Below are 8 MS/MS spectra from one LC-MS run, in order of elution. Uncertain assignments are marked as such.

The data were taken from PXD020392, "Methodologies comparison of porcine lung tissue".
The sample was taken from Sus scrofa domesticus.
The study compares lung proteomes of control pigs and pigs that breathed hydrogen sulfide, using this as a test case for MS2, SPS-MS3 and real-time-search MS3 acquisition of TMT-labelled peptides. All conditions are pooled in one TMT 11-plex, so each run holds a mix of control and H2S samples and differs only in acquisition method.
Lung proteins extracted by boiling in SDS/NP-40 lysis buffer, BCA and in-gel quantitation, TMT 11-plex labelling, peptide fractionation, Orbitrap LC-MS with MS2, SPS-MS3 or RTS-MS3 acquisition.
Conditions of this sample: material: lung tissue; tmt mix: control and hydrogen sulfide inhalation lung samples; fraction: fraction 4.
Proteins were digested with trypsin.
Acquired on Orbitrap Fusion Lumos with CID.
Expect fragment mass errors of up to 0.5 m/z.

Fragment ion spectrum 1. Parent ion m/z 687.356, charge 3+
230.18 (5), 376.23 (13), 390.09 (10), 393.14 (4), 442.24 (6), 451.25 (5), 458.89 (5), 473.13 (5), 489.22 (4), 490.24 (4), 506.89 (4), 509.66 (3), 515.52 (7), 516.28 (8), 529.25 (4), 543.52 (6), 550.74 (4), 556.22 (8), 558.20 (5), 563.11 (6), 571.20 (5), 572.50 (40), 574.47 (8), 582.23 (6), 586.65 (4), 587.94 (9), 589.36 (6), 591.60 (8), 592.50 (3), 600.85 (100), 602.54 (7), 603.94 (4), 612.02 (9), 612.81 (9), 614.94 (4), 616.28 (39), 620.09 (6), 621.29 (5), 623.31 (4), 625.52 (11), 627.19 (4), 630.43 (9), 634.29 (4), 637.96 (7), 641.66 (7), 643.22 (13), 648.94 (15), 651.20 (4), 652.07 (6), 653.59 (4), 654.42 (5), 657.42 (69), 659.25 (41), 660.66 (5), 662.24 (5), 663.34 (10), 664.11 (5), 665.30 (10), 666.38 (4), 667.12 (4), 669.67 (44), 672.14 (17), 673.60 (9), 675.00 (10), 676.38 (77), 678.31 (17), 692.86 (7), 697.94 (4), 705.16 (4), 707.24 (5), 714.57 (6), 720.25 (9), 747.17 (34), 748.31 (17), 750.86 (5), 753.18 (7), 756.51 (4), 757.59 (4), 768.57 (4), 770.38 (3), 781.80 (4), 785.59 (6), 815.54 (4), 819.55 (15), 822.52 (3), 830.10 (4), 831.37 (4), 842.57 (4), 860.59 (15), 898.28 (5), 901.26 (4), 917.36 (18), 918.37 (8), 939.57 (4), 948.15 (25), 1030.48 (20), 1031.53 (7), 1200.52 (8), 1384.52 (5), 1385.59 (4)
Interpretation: (+229.16)-IVEGSDAEIGLAPWQVM(+15.99)
Confidence: secure, 98%
Formula: C89[13C]4H147N20[15N]O29S
Theoretical neutral mass: 2059.0499 Da
Ions assigned: y3-NH3 = 376.23, y3 = 393.14, b2 = 442.24, b9++ = 572.50, b10++ = 600.85, b11++ = 657.42, y5-NH3 = 659.25, y5 = 676.38, y6 = 747.17, y6 isotope = 748.31, y7 = 860.59, y8 = 917.36, y8 isotope = 918.37, b16++ = 948.15, y9 or b8 = 1030.48, b10 = 1200.52

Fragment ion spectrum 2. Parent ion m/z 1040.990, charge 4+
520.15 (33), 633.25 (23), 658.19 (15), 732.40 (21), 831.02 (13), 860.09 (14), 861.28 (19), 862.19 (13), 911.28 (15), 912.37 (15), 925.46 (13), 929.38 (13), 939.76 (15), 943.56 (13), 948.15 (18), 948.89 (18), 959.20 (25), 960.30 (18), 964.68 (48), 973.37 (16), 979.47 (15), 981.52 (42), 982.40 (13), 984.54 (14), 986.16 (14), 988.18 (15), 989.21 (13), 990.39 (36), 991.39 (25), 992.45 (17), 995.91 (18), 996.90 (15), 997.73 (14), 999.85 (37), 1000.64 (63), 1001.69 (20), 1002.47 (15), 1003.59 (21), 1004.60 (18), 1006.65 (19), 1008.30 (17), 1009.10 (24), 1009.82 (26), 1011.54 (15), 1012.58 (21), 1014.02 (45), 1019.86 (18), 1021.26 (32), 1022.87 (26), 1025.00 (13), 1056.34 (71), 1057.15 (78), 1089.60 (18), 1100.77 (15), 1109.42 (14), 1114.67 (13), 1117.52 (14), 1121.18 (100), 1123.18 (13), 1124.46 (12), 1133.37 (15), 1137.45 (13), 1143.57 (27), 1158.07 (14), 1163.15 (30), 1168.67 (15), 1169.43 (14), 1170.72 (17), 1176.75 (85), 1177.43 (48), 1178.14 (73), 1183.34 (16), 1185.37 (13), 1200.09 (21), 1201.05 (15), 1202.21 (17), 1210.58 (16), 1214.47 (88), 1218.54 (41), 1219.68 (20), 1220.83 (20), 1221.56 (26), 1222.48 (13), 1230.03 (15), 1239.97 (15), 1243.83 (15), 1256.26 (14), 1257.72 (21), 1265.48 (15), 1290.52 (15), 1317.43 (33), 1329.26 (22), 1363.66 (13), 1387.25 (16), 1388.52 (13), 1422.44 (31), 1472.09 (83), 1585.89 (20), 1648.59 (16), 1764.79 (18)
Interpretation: (+229.16)-EGDELAEGERPEEDAAALELSSDEAVEVEEVIEESR as its M+1 isotope
Confidence: secure, 99%
Formula: C169[13C]4H276N43[15N]O74
Theoretical neutral mass: 4158.9291 Da
Ions assigned: y4 = 520.15, y5 = 633.25, y6 = 732.40, y7 = 861.28, y7 isotope = 862.19, b16++ = 964.68, b7 = 973.37, y8 = 990.39, y8 isotope = 991.39, b17++ = 999.85, y18++ = 1025.00, b18++ = 1056.34, y9 = 1089.60, b19++ = 1121.18, b20-H2O++ = 1168.67, b20++ = 1177.43, y10 = 1218.54, y10 isotope = 1219.68, y11 = 1317.43, y12 = 1388.52, b25++ = 1422.44, b26++ = 1472.09

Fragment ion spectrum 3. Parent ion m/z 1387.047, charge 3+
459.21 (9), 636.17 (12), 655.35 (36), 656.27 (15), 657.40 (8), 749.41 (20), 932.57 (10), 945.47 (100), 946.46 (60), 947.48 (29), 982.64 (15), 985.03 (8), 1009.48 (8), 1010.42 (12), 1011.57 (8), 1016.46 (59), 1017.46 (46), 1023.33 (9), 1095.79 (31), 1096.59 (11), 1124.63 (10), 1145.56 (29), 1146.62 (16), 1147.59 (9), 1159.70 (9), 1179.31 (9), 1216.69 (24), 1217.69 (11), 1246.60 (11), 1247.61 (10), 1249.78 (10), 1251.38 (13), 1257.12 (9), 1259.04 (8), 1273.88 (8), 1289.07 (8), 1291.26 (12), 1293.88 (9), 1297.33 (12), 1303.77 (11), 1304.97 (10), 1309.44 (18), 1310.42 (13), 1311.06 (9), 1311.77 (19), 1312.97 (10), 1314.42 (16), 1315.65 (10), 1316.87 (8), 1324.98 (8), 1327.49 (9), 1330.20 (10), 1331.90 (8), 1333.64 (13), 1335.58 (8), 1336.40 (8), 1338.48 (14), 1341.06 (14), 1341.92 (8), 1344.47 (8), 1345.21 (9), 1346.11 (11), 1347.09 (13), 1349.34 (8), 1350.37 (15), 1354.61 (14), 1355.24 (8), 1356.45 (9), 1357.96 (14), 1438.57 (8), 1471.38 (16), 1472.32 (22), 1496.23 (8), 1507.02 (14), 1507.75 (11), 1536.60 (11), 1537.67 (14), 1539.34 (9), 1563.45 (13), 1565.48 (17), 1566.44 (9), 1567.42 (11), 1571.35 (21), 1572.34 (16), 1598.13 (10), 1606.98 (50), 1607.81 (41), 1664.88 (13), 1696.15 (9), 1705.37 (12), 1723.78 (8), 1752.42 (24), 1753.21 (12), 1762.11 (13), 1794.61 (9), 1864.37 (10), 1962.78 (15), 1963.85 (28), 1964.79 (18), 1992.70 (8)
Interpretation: (+229.16)-TQPVGPTVDGGAQVQQAVNIEC(+57.02)LSDFAEAPVLSVQFR as its M+2 isotope
Confidence: favoured, 75%
Also possible: (+229.16)-TQPVGPTVDGGAQVQQAVN(+0.98)IEC(+57.02)LSDFAEAPVLSVQFR as its M+1 isotope (outside chance, 5%); none of these (outside chance, 20%)
The extra dalton could be deamidation or an isotope peak.
Ions assigned (top candidate): b2 = 459.21, y5 = 636.17, b4 = 655.35, b4 isotope = 656.27, y6 = 749.41, y8 = 945.47, y8 isotope = 946.46, b8 = 1009.48, y9 = 1016.46, y9 isotope = 1017.46, b20++ = 1095.79, b9 = 1124.63, y10 = 1145.56, y10 isotope = 1146.62, y11 = 1216.69, y11 isotope = 1217.69, b12 = 1309.44, b12 isotope = 1310.42, y23++ = 1311.06, b26++ = 1471.38, b27++ = 1507.02, b14 = 1536.60, b28++ = 1571.35, b29++ = 1606.98, b15 = 1664.88, y32++ = 1723.78, b18 = 1962.78

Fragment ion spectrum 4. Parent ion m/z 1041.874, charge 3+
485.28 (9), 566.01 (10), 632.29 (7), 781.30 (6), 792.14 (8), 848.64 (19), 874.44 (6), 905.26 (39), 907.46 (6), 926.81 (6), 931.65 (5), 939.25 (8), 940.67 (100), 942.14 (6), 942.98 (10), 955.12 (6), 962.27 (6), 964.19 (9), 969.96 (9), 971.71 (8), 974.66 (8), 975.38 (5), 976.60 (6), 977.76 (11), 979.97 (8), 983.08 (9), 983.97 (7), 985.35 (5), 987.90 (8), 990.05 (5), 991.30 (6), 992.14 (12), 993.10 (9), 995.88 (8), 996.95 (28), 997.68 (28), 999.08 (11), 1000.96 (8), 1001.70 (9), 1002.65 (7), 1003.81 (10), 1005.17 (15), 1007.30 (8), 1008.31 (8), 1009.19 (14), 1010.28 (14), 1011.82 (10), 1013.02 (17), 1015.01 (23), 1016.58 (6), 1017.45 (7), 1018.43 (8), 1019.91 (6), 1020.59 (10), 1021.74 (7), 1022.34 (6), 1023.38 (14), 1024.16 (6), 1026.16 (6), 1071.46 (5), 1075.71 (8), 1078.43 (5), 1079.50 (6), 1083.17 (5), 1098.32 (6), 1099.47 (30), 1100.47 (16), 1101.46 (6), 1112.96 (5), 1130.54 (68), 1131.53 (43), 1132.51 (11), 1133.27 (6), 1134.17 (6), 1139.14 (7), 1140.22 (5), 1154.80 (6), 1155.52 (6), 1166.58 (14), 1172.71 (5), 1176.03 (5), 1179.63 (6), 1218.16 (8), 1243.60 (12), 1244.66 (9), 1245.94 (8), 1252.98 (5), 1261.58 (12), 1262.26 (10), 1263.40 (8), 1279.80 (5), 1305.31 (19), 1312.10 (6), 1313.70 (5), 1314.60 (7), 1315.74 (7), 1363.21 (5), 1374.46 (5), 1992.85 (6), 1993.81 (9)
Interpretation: (+229.16)-GAEPEDTGIPDGVDLLALPQLC(+57.02)FPGGVR as its M+1 isotope
Confidence: favoured, 65%
Also possible: (+229.16)-GAEPEDASIPDGVDLLALPQLC(+57.02)FPGGVR as its M+1 isotope (outside chance, 25%)
More than one sequence is compatible with the scan.
Ions assigned (top candidate): y5 = 485.28, y6 = 632.29, b15++ = 848.64, y8 or b16++ = 905.26, b17++ = 940.67, y18++ = 964.19, b18++ = 996.95, y19++ = 1013.02, b9 = 1099.47, b9 isotope = 1100.47, y10 = 1130.54, y10 isotope = 1131.53, b21++ = 1166.58, y11 = 1243.60, y11 isotope = 1244.66, b22++ = 1245.94, y24-NH3++ or y24-H2O++ = 1261.58, y12 = 1314.60, b18 = 1992.85

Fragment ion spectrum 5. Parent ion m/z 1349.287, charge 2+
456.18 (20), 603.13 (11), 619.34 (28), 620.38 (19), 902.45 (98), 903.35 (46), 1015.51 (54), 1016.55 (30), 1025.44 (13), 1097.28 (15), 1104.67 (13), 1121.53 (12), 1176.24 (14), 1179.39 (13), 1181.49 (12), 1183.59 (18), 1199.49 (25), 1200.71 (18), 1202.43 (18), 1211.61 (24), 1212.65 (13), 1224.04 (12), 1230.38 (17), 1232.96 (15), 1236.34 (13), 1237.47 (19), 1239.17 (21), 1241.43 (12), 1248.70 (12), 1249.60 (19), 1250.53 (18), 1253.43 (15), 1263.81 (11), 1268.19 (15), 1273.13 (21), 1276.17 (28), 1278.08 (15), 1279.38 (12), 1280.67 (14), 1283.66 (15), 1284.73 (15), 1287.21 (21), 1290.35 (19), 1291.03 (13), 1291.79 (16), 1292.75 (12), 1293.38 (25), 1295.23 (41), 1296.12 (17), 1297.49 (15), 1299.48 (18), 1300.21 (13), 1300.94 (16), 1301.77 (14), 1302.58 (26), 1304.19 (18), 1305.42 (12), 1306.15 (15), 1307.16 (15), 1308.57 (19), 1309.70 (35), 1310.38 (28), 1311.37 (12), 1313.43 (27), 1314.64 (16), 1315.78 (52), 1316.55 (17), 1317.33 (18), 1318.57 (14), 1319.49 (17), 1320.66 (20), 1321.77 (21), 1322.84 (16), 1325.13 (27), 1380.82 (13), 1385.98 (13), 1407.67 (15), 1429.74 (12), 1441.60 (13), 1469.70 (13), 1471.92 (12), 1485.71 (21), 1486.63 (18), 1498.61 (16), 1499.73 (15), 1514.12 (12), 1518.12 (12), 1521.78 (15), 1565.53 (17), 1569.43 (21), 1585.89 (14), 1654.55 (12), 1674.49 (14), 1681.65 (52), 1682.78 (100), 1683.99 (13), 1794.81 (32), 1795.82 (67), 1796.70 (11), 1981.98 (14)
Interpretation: (+229.16)-LLYPADIPVGNDQLLEILNK(+229.16) as its M+1 isotope
Confidence: outside chance, 25%
Also possible: (+229.16)-LLYPADIPVGN(+0.98)DQLLEILNK(+229.16) (outside chance, 20%); none of these (uncertain, 55%)
The extra dalton could be deamidation or an isotope peak.
Ions assigned (top candidate): b2 = 456.18, b3 = 619.34, b6 = 902.45, b6 isotope = 903.35, b7 = 1015.51, b7 isotope = 1016.55, a9 = 1183.59, b9 = 1211.61, b9 isotope = 1212.65, y9 = 1314.64, a12 = 1469.70, y11 = 1485.71, y11 isotope = 1486.63, y14 = 1794.81

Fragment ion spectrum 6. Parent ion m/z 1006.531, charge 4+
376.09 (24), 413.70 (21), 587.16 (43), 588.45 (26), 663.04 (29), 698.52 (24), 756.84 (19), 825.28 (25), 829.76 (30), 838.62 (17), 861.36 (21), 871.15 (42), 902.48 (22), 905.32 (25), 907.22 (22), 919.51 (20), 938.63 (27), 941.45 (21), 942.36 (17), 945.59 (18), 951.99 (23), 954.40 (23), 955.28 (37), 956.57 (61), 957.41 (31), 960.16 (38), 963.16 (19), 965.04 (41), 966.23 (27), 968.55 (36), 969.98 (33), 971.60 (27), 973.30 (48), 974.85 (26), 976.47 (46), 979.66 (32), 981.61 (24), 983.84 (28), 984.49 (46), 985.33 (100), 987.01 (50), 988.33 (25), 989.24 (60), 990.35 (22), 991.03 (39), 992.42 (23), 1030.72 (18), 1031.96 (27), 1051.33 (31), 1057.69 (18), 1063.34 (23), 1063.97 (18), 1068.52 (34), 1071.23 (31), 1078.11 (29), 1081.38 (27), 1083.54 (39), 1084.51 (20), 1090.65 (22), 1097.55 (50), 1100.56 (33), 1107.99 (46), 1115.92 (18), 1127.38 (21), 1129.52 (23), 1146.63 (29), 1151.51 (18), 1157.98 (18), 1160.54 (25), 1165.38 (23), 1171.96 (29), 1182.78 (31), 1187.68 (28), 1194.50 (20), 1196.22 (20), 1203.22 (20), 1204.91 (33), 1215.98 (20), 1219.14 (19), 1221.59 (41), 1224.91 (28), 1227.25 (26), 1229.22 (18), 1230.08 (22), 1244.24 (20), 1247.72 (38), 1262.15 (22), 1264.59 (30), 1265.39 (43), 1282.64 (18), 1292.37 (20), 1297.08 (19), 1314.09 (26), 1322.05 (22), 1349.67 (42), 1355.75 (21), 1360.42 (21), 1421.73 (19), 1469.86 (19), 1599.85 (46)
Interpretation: not identified

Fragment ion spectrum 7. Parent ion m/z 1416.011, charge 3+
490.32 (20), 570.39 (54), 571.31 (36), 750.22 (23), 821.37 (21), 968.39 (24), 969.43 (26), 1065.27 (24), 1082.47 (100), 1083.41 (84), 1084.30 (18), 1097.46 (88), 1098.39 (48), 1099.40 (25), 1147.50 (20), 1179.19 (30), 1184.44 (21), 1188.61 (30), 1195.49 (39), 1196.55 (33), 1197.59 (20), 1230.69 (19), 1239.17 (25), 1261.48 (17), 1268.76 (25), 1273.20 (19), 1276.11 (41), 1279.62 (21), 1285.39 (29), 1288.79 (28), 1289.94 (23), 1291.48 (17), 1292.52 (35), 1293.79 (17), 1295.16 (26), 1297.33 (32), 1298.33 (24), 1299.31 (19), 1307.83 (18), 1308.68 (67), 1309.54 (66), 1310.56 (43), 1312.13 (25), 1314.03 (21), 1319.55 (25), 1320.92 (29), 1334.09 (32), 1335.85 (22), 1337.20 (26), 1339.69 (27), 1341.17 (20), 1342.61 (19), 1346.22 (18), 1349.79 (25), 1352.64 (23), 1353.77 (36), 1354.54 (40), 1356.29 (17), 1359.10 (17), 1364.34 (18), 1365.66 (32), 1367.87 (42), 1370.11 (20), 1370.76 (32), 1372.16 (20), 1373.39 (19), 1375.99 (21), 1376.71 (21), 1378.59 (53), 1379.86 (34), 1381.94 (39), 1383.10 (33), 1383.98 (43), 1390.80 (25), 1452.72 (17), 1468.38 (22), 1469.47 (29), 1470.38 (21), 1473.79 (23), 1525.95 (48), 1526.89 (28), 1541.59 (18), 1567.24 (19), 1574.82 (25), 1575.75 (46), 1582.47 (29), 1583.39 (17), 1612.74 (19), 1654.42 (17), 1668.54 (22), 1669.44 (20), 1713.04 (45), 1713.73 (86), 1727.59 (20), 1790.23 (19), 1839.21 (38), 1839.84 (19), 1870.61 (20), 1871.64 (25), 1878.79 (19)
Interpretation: (+229.16)-NILPDEGEPTDEETTGDISDSMDFVLLNFAEMNK(+229.16) as its M+1 isotope
Confidence: probable, 85%
Also possible: none of these (outside chance, 15%)
Formula: C177[13C]8H288N40[15N]2O67S2
Theoretical neutral mass: 4244.0070 Da
Ions assigned: y2 = 490.32, b3 = 570.39, y4 = 750.22, y5 = 821.37, y6 = 968.39, y7 = 1082.47, y7 isotope = 1083.41, b8 = 1097.46, b8 isotope = 1098.39, y8 = 1195.49, y8 isotope = 1196.55, b22-H2O++ = 1279.62, y9 = 1308.68, y9 isotope = 1309.54, b23-H2O++ = 1337.20, b23++ = 1346.22, y22++ = 1353.77, b26++ or y25++ = 1525.95, y26++ = 1574.82, b27++ = 1582.47, b29++ = 1713.04, y30++ = 1790.23, b32++ = 1878.79

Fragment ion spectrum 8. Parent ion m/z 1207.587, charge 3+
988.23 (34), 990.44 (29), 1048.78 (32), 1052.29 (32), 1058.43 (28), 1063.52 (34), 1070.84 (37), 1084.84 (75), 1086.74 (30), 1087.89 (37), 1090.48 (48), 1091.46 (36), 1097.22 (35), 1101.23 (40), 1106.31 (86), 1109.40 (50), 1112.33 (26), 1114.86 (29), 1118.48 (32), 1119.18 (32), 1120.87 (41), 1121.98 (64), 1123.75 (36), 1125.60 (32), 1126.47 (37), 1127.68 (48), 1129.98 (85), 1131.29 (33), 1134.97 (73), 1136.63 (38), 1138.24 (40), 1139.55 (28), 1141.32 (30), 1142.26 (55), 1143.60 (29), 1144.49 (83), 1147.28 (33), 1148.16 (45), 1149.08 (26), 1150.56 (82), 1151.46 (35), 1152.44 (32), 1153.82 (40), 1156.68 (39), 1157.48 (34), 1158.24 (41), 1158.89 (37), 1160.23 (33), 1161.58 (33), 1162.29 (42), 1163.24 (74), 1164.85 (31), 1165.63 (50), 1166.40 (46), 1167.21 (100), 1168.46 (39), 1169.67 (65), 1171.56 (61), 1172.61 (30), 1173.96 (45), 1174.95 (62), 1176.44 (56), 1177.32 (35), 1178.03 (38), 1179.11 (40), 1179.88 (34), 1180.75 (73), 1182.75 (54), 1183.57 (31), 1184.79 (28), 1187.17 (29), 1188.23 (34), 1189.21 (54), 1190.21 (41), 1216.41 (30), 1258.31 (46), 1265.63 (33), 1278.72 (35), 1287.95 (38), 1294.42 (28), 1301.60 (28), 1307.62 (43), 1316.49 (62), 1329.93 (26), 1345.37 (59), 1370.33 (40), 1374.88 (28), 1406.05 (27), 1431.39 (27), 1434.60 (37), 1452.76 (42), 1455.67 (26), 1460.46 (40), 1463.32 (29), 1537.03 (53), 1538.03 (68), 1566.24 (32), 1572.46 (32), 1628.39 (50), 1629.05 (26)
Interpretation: (+229.16)-LETTWM(+15.99)TAVSLSEMAAEAAYQTGADQASITAR as its M+1 isotope
Confidence: uncertain, 50%
Also possible: none of these (uncertain, 50%)
Ions assigned: y11 = 1090.48, y11 isotope = 1091.46, y23++ = 1171.56, b21++ = 1265.63, b9 = 1278.72, y14 = 1452.76